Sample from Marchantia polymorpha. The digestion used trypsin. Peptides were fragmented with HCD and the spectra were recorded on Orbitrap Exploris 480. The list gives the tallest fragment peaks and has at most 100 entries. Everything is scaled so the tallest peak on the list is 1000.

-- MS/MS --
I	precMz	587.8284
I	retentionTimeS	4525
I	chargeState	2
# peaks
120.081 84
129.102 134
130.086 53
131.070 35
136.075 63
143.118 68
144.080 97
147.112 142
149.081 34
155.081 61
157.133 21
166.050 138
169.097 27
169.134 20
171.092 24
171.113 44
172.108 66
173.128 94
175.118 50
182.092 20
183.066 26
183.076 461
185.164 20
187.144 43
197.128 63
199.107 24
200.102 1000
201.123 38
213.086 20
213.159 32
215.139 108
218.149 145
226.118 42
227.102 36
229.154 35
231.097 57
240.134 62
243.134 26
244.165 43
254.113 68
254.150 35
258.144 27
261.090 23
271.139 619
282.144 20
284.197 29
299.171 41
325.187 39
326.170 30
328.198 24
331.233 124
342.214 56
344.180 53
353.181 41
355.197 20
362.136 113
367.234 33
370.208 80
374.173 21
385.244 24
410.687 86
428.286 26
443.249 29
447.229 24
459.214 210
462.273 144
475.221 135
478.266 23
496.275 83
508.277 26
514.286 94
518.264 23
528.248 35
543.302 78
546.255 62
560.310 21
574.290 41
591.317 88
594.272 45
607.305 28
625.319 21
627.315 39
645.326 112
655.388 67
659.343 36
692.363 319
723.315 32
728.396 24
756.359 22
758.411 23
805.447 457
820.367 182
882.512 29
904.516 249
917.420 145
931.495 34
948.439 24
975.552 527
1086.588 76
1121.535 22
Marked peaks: 129.102: y1-H2O; 130.086: y1-NH3; 143.118: internal AV-CO; 147.112: y1; 171.113: internal AV; 172.108: a2; 182.092: b2-H2O; 183.076: b2-NH3; 185.164: internal VI-CO; 187.144: internal IT-CO; 197.128: internal IT-H2O; 200.102: b2; 201.123: y2-NH3; 213.086: internal TE-H2O; 213.159: internal VI; 215.139: internal IT; 218.149: y2; 231.097: internal TE; 254.113: b3-NH3; 261.090: internal EM; 271.139: b3; 284.197: internal AVI; 299.171: internal QAV; 326.170: internal ITE-H2O; 331.233: y3; 342.214: a4; 344.180: internal ITE; 353.181: b4-NH3; 362.136: internal TEM; 370.208: b4; 374.173: internal EML; 385.244: internal AVIT; 443.249: internal VITE; 462.273: y4; 475.221: internal ITEM; 543.302: y10-H2O²⁺; 574.290: y5-NH3; 591.317: y5; 692.363: y6; 805.447: y7; 904.516: y8; 975.552: y9; 1086.588: y10-NH3
Candidate sequences:
- AQAVITEMLAK: 99%
Modified residues: none
Explained intensity: 68%
Bonds covered: 9 of 10
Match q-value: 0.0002
Order not shown by the fragments: A1-Q2
Likely interfering peptide: GSLPPELANC(+45.99)K, 2+, precursor 587.78. Ions: 258.144: b3; 355.197: b4; 594.272: y5; 723.315: y6; 820.367: y7; 917.420: y8